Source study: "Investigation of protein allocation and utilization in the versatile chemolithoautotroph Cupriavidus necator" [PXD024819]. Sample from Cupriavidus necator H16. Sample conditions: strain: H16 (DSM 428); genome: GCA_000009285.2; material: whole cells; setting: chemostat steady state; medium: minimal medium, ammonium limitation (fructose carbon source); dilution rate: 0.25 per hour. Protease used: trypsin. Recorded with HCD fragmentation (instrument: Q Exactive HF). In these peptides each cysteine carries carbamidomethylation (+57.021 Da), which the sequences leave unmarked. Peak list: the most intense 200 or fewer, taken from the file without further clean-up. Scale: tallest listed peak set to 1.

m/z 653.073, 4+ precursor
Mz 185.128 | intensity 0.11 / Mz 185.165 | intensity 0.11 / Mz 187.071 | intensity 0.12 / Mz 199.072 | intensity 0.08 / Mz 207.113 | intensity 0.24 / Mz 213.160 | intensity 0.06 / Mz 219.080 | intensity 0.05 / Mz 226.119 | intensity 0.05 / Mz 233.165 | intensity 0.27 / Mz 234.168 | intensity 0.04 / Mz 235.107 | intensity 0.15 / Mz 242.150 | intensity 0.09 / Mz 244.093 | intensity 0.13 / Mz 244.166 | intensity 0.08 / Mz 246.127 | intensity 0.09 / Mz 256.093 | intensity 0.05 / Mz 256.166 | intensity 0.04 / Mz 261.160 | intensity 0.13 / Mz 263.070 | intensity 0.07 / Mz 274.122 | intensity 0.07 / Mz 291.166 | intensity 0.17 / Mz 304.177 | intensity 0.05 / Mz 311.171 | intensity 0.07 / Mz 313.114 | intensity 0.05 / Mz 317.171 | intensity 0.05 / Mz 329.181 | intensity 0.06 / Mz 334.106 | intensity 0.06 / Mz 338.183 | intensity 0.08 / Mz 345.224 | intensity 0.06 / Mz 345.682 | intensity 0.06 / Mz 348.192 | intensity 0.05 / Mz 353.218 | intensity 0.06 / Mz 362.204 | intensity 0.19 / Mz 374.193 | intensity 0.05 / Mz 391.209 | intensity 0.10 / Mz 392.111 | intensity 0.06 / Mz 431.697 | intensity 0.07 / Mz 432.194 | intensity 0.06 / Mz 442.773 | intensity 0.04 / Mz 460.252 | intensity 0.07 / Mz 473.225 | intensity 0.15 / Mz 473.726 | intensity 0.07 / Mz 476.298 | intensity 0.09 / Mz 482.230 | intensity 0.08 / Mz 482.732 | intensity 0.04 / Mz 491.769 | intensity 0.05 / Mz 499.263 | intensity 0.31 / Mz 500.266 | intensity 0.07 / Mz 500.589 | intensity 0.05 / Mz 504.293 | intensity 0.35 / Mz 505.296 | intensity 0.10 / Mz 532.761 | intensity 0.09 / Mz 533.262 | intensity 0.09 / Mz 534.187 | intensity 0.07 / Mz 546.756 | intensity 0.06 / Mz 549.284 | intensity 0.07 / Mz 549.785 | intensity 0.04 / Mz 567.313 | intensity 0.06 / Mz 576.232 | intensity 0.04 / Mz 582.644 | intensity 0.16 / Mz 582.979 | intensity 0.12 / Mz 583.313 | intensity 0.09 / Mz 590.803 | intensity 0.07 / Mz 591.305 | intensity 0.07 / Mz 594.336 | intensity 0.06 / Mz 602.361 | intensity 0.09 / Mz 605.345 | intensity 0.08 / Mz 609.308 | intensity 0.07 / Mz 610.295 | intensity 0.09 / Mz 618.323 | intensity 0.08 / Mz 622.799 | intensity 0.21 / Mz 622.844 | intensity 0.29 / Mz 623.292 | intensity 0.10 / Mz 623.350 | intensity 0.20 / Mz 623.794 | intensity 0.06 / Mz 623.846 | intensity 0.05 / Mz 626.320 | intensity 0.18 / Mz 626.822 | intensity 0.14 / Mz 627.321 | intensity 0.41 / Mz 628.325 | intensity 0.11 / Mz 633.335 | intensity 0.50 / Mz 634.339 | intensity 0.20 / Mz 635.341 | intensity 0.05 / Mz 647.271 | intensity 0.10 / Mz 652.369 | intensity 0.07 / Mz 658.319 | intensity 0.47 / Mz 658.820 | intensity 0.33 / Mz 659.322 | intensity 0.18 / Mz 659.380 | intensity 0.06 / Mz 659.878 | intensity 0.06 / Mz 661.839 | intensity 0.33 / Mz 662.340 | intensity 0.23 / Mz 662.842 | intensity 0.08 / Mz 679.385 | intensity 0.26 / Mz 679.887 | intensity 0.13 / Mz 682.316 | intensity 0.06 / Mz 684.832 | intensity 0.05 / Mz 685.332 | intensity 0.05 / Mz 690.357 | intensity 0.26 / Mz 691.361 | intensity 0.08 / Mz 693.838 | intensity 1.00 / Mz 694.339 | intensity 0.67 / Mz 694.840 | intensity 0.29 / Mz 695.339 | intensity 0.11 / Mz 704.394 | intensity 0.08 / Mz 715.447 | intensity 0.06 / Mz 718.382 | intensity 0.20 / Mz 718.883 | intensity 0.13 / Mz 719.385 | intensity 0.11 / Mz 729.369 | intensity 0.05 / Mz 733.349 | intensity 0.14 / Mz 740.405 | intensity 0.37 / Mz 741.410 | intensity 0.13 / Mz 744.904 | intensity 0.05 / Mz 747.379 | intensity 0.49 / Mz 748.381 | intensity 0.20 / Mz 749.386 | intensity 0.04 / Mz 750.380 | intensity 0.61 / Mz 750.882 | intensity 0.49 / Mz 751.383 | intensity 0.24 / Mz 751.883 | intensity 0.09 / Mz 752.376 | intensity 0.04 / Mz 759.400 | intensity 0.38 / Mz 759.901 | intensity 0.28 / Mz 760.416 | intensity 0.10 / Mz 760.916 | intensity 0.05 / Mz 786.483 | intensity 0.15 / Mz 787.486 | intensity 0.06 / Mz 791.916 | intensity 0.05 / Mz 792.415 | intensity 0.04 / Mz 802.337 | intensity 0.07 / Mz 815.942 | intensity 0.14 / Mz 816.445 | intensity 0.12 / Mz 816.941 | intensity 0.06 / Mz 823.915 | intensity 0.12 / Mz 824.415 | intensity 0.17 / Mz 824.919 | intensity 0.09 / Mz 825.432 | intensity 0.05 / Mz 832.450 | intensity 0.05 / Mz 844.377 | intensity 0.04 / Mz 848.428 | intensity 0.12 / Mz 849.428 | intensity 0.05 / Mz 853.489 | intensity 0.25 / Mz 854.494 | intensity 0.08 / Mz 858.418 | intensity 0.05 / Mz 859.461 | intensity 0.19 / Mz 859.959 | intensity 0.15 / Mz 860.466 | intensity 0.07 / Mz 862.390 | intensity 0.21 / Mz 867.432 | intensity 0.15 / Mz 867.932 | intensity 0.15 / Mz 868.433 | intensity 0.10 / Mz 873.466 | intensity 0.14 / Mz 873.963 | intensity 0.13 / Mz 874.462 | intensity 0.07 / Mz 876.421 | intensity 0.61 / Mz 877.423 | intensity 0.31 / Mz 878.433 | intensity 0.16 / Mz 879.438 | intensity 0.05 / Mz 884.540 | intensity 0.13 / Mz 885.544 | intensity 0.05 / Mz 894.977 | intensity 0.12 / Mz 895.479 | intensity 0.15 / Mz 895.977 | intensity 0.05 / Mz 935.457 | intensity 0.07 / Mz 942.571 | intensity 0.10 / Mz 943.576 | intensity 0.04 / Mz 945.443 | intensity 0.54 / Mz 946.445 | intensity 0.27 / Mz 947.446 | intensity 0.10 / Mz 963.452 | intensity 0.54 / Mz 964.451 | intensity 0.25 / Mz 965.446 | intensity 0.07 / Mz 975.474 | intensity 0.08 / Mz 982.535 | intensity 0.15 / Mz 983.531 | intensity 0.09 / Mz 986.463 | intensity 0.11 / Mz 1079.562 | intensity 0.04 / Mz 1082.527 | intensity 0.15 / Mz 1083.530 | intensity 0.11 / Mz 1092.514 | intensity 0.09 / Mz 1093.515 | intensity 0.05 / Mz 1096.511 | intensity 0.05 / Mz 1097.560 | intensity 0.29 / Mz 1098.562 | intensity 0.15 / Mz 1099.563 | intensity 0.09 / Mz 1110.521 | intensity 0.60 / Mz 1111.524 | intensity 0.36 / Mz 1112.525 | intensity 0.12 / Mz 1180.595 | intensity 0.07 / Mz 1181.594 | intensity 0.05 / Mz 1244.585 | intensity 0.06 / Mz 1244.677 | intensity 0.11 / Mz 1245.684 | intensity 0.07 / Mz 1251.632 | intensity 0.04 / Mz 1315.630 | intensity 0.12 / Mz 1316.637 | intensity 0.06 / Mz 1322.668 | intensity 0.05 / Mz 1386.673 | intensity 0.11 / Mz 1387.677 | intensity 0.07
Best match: RFSLEGGESFIAAM[Oxidation]DELIQHAGSK
Confidence in the match: 99%
Monoisotopic mass: 2608.2592 Da
Share of listed intensity explained: 73%
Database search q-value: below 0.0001
Protein's organism: Cupriavidus necator
Measured neutral mass: 2608.263 Da
Residues whose order the peaks leave open: R1-F2, G22-K24
What each peak is: 291.166 is y3 | 362.204 is y4 | 499.263 is y5 | 627.321 is y6 | 740.405 is y7 | 853.489 is y8 | 982.535 is y9 | 491.769 is y9^2 | 1097.560 is y10 | 549.284 is y10^2 | 1244.585 is y11 | 622.799 is y11^2 | 1315.630 is y12 | 658.319 is y12^2 | 1386.673 is y13 | 693.838 is y13^2 | 750.380 is y14^2 | 500.589 is y14^3 | 823.915 is y15^2 | 867.432 is y16^2 | 304.177 is b2 | 391.209 is b3 | 504.293 is b4 | 633.335 is b5 | 317.171 is b5^2 | 690.357 is b6 | 345.682 is b6^2 | 747.379 is b7 | 374.193 is b7^2 | 876.421 is b8 | 963.452 is b9 | 482.230 is b9^2 | 1110.521 is b10 | 609.308 is y6-H2O | 610.295 is y6-NH3 | 1180.595 is y11-CH4SO | 590.803 is y11-CH4SO^2 | 1251.632 is y12-CH4SO | 626.320 is y12-CH4SO^2 | 1322.668 is y13-CH4SO | 661.839 is y13-CH4SO^2 | 684.832 is y13-H2O^2 | 718.382 is y14-CH4SO^2 | 791.916 is y15-CH4SO^2 | 729.369 is b7-H2O | 858.418 is b8-H2O | 945.443 is b9-H2O | 473.225 is b9-H2O^2 | 1092.514 is b10-H2O | 546.756 is b10-H2O^2 | 476.298 is a4 | 605.345 is a5 | 719.385 is a7 | 848.428 is a8 | 935.457 is a9 | 1082.527 is a10 | 185.128 is internal IA | 187.071 is internal EG | 207.113 is internal FS-CO | 219.080 is internal AM[Oxidation] | 233.165 is internal FI-CO | 235.107 is internal FS | 242.150 is internal IQ | 244.093 is internal EGG | 256.166 is internal IAA | 261.160 is internal FI | 263.070 is internal M[Oxidation]D | 334.106 is internal AM[Oxidation]D | 348.192 is internal FSL | 392.111 is internal M[Oxidation]DE | 234.168 is internal FI-CO+i | 473.726 is b9-H2O^2+i | 482.732 is b9^2+i | 500.266 is y5+i | 505.296 is b4+i | 549.785 is y10^2+i | 591.305 is y11-CH4SO^2+i | 626.822 is y12-CH4SO^2+i | 628.325 is y6+i | 634.339 is b5+i | 635.341 is b5+2i | 658.820 is y12^2+i | 659.322 is y12^2+2i | 662.340 is y13-CH4SO^2+i | 662.842 is y13-CH4SO^2+2i | 685.332 is y13-H2O^2+i | 691.361 is b6+i | 694.339 is y13^2+i | 694.840 is y13^2+2i | 695.339 is y13^2+3i | 718.883 is y14-CH4SO^2+i | 741.410 is y7+i | 748.381 is b7+i | 749.386 is b7+2i | 750.882 is y14^2+i | 751.383 is y14^2+2i | 751.883 is y14^2+3i | 792.415 is y15-CH4SO^2+i | 824.415 is y15^2+i | 824.919 is y15^2+2i | 849.428 is a8+i | 854.494 is y8+i | 867.932 is y16^2+i | 868.433 is y16^2+2i | 877.423 is b8+i | 878.433 is b8+2i | 879.438 is b8+3i | 946.445 is b9-H2O+i | 947.446 is b9-H2O+2i | 964.451 is b9+i | 983.531 is y9+i | 1083.530 is a10+i | 1093.515 is b10-H2O+i | 1098.562 is y10+i | 1099.563 is y10+2i | 1111.524 is b10+i | 1112.525 is b10+2i | 1181.594 is y11-CH4SO+i | 1316.637 is y12+i | 1387.677 is y13+i